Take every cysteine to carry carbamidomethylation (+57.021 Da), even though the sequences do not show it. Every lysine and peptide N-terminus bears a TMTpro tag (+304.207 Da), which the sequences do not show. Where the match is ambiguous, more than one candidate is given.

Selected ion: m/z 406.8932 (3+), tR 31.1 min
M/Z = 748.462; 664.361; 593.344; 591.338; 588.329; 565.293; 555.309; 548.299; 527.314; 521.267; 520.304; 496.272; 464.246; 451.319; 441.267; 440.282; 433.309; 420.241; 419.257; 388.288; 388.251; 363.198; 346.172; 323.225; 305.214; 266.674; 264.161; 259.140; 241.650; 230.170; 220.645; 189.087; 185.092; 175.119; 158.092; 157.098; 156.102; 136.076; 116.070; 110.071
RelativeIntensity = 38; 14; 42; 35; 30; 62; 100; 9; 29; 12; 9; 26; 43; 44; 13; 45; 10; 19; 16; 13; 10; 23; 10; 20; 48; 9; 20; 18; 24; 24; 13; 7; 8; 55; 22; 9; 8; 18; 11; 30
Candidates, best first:
- SYVTTSTR 99%
Molecular formula: C46[13C]7H88N12[15N]2O18
Error: +0.1 ppm
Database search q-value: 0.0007
Precursor neutral mass: 1217.658 Da
Peak assignments: imm(Y) (136.076), y1-NH3 (158.092), y1 (175.119), y2-NH3 (259.140), intact tag (305.214), y3-NH3 (346.172), y3 (363.198), y4 (464.246), a2 (527.314), b2 (555.309), y5 (565.293), y6 (664.361)

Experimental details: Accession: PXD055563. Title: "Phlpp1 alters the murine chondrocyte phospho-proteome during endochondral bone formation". The sample analysed here came from Mus musculus. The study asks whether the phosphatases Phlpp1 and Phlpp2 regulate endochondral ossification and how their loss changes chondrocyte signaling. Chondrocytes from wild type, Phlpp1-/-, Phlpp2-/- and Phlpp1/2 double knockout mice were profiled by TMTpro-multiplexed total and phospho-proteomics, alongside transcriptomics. Sample conditions: material: chondrocytes; extract: total protein (unenriched); fraction: 04. The proteins were cleaved with trypsin. Run on Orbitrap Fusion Lumos.